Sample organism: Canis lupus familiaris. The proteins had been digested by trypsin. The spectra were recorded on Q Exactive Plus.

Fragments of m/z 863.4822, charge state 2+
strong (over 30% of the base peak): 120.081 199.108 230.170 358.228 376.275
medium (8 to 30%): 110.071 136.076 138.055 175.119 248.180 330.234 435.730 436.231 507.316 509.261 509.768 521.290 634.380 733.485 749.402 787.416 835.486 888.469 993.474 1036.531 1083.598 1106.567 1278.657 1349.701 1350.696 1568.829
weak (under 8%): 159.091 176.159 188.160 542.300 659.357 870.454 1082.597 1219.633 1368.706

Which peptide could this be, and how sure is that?
(+229.16)-QYLDEDLLMK(+229.16)
Confidence: 99%

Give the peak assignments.
136.076 is imm(Y); 230.170 is intact tag; 330.234 is a1; 358.228 is b1; 376.275 is y1; 507.316 is y2; 521.290 is b2; 634.380 is b3; 733.485 is y4; 749.402 is b4; 993.474 is b6; 1106.567 is b7; 1219.633 is b8; 1350.696 is b9; 1368.706 is y9

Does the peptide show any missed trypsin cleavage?
Zero.